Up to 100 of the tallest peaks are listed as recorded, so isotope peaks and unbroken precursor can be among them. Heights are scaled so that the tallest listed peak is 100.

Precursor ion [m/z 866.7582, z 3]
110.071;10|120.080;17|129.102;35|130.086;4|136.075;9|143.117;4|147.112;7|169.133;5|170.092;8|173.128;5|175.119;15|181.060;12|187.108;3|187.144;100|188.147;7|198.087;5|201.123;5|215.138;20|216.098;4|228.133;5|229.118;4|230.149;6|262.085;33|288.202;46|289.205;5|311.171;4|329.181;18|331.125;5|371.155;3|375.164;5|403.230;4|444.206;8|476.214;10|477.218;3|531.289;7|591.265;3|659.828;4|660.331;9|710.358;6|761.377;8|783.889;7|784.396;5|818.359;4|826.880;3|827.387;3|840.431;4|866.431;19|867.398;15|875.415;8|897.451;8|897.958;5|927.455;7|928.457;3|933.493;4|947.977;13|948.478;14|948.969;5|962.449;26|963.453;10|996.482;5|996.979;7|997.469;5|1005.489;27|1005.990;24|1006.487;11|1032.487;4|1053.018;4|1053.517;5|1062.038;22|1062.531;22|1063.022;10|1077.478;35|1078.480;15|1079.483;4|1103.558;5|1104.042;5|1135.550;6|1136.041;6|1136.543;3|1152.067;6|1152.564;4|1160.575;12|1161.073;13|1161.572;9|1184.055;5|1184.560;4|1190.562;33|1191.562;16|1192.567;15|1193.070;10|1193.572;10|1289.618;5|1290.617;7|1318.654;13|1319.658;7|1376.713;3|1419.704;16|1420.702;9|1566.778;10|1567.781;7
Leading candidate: TINM[+15.9949]IDTNLFTKLDSNTEQDIR, probability 99%
PTMs: oxidation on M4; Precursor mass error: -4.4 ppm; Share of listed intensity explained: 74%; Cleavages seen: 20 of 21; Precursor neutral mass: 2597.253 Da; Order not shown by the fragments: T1-I2
Ions assigned:
a2: 187.144
y2: 288.202
y9: 1077.478
y10: 1190.562
internal-NM[+15.9949]: 262.085
y17²⁺: 1005.489
y8: 962.449
y17²⁺ isotope: 1005.990
y18²⁺: 1062.038
y18²⁺ isotope: 1062.531
b2: 215.138
b3: 329.181
immonium F: 120.080
y12: 1419.704
y10 isotope: 1191.562
y9 isotope: 1078.480
y1: 175.119
y10 2nd isotope: 1192.567
y16²⁺ isotope: 948.478
y16²⁺: 947.977
y11: 1318.654
y17²⁺ 2nd isotope: 1006.487
y13: 1566.778
y10 3rd isotope: 1193.572
y8 isotope: 963.453
b4: 476.214
y12 isotope: 1420.702
y5: 660.331
y7: 875.415
y15²⁺: 897.451
y6: 761.377
internal-IDTN: 444.206
y13²⁺: 783.889
y17-NH3²⁺: 996.979
y4: 531.289
a2 isotope: 188.147
y11 isotope: 1319.658
y13 isotope: 1567.781
internal-TK: 230.149
y12²⁺: 710.358
y19²⁺: 1135.550
internal-TN-H2O: 198.087
y20-NH3²⁺: 1184.055
y18-H2O²⁺ isotope: 1053.517
internal-ID-CO: 201.123
y2 isotope: 289.205
internal-DTN: 331.125
y17-H2O²⁺: 996.482
y15²⁺ isotope: 897.958
internal-IN: 228.133
y13²⁺ isotope: 784.396
y11²⁺: 659.828
y14²⁺: 840.431
y20-NH3²⁺ isotope: 1184.560
b3-H2O: 311.171
internal-TN: 216.098
y9 2nd isotope: 1079.483
y18-H2O²⁺: 1053.018
internal-ID: 229.118
y3: 403.230
b4 isotope: 477.218

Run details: The digestion used trypsin. Acquired on Orbitrap Exploris 480 with HCD.